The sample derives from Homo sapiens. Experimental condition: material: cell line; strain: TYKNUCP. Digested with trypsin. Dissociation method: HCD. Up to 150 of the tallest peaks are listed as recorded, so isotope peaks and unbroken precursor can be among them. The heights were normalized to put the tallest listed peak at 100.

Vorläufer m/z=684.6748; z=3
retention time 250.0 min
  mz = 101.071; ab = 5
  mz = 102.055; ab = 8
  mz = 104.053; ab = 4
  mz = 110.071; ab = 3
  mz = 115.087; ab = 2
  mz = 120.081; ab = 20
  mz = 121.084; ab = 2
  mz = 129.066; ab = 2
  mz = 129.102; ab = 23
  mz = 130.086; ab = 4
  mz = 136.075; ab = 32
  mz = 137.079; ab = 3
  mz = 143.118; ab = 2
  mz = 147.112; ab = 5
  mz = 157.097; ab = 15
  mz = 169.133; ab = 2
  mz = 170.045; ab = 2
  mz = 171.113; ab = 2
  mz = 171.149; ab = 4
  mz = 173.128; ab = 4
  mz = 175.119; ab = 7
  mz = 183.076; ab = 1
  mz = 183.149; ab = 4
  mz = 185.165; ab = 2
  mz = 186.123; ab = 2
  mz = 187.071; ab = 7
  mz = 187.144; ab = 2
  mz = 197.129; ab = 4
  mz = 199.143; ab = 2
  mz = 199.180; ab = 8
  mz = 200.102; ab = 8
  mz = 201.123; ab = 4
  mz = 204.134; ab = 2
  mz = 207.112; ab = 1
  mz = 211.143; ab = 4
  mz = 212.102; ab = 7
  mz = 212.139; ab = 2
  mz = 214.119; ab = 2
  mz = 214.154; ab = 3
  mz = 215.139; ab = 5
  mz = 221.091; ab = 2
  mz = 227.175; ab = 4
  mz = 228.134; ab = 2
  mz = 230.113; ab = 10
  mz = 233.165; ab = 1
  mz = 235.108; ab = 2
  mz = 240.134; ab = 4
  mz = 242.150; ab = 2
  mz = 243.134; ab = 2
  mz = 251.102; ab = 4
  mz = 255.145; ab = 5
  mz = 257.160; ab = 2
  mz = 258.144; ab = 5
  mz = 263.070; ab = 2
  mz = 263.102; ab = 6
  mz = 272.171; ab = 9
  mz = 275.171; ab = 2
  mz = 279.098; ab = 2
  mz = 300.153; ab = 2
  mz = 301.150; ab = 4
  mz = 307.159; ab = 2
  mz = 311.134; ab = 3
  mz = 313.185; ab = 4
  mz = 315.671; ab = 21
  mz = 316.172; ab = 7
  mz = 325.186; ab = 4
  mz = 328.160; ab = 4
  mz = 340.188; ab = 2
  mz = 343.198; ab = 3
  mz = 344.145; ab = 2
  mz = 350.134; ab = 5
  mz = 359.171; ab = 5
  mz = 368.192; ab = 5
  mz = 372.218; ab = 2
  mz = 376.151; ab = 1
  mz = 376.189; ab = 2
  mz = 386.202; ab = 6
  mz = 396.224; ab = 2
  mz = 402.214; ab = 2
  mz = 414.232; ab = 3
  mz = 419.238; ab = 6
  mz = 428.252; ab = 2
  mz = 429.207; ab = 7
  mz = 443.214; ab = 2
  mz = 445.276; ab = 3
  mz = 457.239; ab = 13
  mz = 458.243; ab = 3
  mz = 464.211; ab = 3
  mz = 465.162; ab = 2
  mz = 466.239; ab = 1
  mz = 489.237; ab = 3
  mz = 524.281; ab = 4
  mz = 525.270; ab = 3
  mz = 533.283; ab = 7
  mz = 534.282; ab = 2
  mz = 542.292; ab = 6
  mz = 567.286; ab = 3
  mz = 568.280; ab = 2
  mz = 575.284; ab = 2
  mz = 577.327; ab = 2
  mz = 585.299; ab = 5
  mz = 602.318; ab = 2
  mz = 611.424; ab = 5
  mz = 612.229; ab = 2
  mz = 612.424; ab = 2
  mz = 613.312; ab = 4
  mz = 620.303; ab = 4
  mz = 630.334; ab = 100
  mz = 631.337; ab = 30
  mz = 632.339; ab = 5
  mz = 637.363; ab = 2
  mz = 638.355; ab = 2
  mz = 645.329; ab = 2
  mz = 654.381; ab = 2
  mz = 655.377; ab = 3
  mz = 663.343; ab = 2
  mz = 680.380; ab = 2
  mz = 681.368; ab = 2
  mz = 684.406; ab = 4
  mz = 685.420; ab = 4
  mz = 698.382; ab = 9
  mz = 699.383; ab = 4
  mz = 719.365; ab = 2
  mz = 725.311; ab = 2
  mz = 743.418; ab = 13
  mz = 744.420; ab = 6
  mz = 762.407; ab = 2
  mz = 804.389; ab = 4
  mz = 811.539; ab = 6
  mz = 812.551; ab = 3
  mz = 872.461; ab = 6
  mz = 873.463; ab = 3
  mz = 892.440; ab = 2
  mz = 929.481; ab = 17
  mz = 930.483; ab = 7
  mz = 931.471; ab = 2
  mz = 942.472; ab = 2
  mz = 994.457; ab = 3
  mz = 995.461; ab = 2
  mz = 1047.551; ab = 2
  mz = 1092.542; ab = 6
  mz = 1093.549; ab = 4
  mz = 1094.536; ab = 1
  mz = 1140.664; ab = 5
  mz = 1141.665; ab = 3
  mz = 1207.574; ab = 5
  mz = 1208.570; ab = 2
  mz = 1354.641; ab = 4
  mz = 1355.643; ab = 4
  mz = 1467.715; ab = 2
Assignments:
y1 +R	175.119
y2 +P	272.171
y3 +F	419.238
y4 +N	533.283
y5 +P	630.334
y5 2+	315.671
y6 +I	743.418
y7 +E	872.461
y8 +G	929.481
y9 +Y	1092.542
y10 +D	1207.574
y11 +F	1354.641
y12 +I	1467.715
b1 +(carb)-L	157.097
b2 +T	258.144
b3 +Q	386.202
b4 +A	457.239
b5 +Q	585.299
b6 +I	698.382
y2-NH3	255.145
y3-NH3	402.214
y5-NH3	613.312
y5-NH3 2+	307.159
b2-H2O	240.134
b3-H2O	368.192
b5-H2O	567.286
b8-H2O	942.472
a1	129.102
IP-CO internal	183.149
GE internal	187.071
QA internal	200.102
IP internal	211.143
PN internal	212.102
QI-CO internal	214.154
EI-CO internal	215.139
YG internal	221.091
TQ internal	230.113
FD-CO internal	235.108
QI internal	242.150
EI internal	243.134
DY-CO internal	251.102
FD internal	263.102
DY internal	279.098
GEI internal	300.153
TQA internal	301.150
AQI internal	313.185
IPN internal	325.186
QAQ internal	328.160
EIP internal	340.188
YGE internal	350.134
PNF internal	359.171
IFD internal	376.189
TQAQ internal	429.207
DYGE internal	465.162
imm Q	101.071
imm E	102.055
imm F	120.081
imm Y	136.075
imm F iso1	121.084
imm Y iso1	137.079
y5 2+ iso1	316.172
b4 iso1	458.243
y4 iso1	534.282
y5 iso1	631.337
y5 iso2	632.339
b6 iso1	699.383
y6 iso1	744.420
y7 iso1	873.463
y8 iso1	930.483
y9 iso1	1093.549
y10 iso1	1208.570
y11 iso1	1355.643
Sequence: (carb)-LTQAQIFDYGEIPNFPR
Estimated probability: 0.99
PTMs: carbamylation on the N-terminus
Calculated mass: 2051.0112 Da
Mass error: -4.2 ppm
Share of listed intensity explained: 74%
Bonds covered: 16 of 16
Observed mass: 2051.003 Da